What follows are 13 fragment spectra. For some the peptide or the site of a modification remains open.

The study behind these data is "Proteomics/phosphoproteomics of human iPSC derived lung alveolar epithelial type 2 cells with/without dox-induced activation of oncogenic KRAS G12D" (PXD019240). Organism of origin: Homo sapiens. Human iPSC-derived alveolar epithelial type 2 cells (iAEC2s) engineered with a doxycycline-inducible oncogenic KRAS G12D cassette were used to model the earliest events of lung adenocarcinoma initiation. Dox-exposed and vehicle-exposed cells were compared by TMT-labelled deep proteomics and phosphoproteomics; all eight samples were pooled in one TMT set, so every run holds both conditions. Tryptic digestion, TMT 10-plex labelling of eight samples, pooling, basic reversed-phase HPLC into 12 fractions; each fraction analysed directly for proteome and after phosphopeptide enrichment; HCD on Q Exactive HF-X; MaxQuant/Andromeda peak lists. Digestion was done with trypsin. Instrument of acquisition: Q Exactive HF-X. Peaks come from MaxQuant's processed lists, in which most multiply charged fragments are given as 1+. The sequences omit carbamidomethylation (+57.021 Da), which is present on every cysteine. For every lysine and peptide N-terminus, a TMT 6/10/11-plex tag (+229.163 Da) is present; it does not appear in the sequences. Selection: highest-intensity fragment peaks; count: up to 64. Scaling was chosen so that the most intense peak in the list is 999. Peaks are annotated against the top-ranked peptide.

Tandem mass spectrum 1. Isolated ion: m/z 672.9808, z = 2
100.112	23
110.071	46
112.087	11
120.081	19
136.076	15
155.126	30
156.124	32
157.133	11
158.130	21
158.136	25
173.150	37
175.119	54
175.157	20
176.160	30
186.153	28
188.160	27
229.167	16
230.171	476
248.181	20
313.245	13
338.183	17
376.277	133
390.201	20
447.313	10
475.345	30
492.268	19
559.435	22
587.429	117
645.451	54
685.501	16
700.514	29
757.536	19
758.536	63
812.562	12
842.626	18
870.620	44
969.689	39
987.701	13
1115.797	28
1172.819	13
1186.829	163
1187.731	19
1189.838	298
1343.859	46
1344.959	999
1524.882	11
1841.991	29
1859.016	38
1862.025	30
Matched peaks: none
Match: unknown
Neutral mass: 1343.947 Da

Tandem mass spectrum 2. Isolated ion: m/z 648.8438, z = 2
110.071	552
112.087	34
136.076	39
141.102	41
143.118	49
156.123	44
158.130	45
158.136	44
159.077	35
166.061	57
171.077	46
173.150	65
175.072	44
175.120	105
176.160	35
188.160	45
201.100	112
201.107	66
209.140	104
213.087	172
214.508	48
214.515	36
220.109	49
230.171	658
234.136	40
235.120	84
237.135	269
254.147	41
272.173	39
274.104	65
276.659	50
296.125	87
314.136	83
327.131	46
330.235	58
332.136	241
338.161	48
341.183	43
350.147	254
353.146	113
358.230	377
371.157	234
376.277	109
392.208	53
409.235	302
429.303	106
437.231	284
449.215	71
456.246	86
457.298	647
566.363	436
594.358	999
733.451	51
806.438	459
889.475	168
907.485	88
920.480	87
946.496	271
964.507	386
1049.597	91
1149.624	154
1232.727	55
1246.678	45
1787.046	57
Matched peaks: none
Match: none found
Neutral mass: 1295.673 Da

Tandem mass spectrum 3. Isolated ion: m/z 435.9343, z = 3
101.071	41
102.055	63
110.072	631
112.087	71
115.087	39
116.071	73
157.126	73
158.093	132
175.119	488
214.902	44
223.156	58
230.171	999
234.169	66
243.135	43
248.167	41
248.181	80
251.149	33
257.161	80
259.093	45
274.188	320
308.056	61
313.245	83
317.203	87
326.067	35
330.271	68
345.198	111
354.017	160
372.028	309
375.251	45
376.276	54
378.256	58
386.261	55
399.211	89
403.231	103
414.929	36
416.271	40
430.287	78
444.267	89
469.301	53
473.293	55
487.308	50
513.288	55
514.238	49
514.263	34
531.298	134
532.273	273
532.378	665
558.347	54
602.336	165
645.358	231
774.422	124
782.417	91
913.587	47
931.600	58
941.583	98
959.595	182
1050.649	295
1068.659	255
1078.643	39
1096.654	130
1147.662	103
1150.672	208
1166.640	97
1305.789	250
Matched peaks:
- 101.071: imm. Q
- 112.087: imm. R-NH3
- 158.093: y1-NH3
- 175.119: y1
- 230.171: cleaved tag
- 317.203: b1
- 430.287: b2
- 532.378: y2
- 558.347: b3
- 774.422: b5
- 1305.789: prec
Match: SIQTDKR (confidence 65%); alternatively anything else (confidence 35%)
Neutral mass: 1304.781 Da

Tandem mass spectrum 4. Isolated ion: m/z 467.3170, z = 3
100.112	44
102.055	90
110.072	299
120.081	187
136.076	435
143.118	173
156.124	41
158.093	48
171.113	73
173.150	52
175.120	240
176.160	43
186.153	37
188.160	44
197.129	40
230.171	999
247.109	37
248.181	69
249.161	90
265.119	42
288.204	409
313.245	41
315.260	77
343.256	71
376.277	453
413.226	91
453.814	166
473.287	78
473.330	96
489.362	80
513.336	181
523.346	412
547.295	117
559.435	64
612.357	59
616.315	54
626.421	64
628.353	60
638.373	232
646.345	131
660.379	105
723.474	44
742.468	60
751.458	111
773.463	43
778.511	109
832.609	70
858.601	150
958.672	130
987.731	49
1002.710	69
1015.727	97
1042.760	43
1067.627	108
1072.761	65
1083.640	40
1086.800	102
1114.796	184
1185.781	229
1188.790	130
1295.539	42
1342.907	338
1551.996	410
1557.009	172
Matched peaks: none
Match: unidentified
Neutral mass: 1398.929 Da

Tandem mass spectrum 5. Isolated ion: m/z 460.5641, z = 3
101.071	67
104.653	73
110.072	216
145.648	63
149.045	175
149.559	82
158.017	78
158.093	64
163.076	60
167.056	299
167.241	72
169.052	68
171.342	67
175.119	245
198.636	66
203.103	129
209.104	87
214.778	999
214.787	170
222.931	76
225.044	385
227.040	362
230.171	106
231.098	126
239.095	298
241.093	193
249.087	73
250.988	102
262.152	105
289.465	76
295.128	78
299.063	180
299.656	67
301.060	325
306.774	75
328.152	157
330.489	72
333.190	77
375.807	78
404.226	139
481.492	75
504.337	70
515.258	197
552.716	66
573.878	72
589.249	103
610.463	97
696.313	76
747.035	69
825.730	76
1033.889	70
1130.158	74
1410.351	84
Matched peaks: none
Match: unassigned
Neutral mass: 1378.670 Da

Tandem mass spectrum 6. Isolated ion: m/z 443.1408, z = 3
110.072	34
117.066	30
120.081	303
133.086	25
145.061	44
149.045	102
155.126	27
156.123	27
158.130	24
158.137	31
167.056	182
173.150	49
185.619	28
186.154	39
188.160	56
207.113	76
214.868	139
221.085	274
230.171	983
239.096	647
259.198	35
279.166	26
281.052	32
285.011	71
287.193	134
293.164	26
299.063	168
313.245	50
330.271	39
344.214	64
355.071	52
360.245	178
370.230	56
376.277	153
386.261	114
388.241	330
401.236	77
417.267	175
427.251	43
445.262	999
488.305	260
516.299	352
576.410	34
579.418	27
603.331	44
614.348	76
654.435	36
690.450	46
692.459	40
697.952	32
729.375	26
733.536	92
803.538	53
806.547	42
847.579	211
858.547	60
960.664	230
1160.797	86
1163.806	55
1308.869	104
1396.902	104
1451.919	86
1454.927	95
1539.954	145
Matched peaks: none
Match: not identified
Neutral mass: 1326.401 Da

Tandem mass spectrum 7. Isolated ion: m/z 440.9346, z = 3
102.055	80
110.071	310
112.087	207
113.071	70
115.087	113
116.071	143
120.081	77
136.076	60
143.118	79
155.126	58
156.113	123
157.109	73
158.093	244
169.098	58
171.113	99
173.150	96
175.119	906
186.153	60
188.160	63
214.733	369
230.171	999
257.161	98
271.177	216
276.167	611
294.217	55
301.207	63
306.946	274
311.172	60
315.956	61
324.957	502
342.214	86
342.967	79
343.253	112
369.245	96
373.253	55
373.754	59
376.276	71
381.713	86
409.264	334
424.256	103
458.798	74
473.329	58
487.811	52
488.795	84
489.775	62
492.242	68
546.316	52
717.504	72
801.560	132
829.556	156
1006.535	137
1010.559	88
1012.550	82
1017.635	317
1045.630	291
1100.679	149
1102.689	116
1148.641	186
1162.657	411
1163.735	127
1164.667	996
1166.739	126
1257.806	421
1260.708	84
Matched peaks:
- 102.055: imm. E
- 112.087: imm. R-NH3
- 157.109: y1-H2O
- 158.093: y1-NH3
- 175.119: y1
- 230.171: cleaved tag
- 276.167: y2
- 343.253: b1
- 458.798: b4^2+
- 489.775: y6^2+
- 492.242: y4
- 801.560: a3
- 829.556: b3
- 1017.635: a5
- 1045.630: b5
Match: IKESETR (confidence 55%); alternatively LKESTER (confidence 15%); alternatively anything else (confidence 30%)
Neutral mass: 1319.782 Da

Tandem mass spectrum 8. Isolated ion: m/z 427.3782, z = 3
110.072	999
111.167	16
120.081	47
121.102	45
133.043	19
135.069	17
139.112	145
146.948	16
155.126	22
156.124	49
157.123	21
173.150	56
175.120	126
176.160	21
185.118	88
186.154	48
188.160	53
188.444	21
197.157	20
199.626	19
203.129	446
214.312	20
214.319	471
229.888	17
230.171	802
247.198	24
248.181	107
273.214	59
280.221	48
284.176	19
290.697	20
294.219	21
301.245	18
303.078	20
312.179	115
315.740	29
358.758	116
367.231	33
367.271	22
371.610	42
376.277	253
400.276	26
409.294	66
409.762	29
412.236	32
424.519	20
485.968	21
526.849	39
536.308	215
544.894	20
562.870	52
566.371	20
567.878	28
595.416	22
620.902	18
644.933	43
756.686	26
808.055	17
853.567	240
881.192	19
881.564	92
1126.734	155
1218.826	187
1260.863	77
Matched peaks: none
Match: none found
Neutral mass: 1279.113 Da

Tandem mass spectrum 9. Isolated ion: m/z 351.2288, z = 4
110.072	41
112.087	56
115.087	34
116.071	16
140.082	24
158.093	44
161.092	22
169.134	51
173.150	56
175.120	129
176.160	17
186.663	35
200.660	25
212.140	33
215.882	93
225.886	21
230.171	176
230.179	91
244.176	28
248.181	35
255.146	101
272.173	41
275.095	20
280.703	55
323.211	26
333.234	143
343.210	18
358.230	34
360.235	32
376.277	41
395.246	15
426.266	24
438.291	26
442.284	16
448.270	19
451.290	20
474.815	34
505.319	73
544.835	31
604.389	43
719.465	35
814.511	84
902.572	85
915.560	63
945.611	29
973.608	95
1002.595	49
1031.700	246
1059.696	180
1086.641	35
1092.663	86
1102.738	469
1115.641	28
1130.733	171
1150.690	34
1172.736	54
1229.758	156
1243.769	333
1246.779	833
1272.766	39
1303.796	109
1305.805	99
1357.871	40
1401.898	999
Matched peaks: none
Match: no reliable match
Neutral mass: 1400.886 Da

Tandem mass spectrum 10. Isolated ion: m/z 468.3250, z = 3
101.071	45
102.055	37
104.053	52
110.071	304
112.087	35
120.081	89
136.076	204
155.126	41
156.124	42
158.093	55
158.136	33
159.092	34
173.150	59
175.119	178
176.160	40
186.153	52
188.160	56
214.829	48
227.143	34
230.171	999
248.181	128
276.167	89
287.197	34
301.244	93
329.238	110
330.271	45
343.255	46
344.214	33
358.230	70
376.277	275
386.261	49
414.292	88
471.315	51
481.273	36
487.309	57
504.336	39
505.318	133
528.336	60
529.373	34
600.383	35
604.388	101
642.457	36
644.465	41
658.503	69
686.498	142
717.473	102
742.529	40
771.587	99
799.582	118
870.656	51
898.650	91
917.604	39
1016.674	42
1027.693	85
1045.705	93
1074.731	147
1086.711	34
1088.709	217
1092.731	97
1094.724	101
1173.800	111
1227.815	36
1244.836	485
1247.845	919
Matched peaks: none
Match: no confident match
Neutral mass: 1401.953 Da

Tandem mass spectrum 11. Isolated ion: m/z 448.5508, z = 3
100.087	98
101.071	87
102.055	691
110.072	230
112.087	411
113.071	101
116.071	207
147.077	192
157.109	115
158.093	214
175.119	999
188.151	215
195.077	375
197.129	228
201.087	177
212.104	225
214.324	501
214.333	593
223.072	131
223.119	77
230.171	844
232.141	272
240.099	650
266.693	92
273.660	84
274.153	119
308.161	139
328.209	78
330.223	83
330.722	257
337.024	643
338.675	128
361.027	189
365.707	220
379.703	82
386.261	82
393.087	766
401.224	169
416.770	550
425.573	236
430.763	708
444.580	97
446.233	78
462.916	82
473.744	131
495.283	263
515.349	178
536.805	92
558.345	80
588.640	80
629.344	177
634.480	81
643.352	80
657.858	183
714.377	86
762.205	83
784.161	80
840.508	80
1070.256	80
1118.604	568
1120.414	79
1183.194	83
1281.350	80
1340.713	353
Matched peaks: none
Match: unassigned
Neutral mass: 1342.631 Da

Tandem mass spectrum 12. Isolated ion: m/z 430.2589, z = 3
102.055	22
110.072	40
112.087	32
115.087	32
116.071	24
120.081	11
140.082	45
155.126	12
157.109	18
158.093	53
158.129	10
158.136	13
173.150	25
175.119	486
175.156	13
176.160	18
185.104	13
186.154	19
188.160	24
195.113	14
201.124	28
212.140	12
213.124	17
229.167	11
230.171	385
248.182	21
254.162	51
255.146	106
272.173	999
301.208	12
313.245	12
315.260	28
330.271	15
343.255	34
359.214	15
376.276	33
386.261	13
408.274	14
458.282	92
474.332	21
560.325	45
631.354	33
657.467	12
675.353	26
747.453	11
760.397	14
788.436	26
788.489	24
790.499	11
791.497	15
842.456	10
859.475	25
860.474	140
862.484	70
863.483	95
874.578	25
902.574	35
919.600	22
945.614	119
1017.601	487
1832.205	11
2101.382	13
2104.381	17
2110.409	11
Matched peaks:
- 112.087: imm. R-NH3
- 157.109: y1-H2O
- 158.093: y1-NH3
- 175.119: y1
- 230.171: cleaved tag
- 254.162: y2-H2O
- 255.146: y2-NH3
- 272.173: y2
- 315.260: a1
- 343.255: b1
- 408.274: b3^2+
- 458.282: b2
- 560.325: int. DKS
- 675.353: int. DKSD
- 874.578: a4
- 902.574: b4
- 1017.601: b5
Match: LDKSDPR (confidence 90%)
Mods: only the fixed ones
Theoretical neutral mass: 1287.7552 Da
Neutral mass: 1287.755 Da
Order not fixed by the main ion series: none

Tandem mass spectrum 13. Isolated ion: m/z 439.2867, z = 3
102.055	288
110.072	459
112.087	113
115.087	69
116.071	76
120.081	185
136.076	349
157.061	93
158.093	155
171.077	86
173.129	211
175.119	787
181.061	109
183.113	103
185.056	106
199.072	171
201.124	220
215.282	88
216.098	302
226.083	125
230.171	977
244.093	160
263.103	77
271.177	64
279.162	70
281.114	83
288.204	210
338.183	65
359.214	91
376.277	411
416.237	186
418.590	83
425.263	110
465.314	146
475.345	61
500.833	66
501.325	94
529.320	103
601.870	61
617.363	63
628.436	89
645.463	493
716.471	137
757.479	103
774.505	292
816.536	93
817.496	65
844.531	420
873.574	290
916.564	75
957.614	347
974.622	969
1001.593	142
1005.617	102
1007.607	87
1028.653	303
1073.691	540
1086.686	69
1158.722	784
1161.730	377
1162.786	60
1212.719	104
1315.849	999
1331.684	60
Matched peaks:
- 102.055: imm. E
- 112.087: imm. R-NH3
- 158.093: y1-NH3
- 175.119: y1
- 230.171: cleaved tag
- 271.177: y2-NH3
- 288.204: y2
- 359.214: b1
- 716.471: b2
- 816.536: a3
- 844.531: b3
- 957.614: b4
- 1028.653: b5
- 1315.849: prec
Match: EKQLALR (confidence 70%); alternatively EKQALLR (confidence 15%); alternatively anything else (confidence 15%)
Neutral mass: 1314.838 Da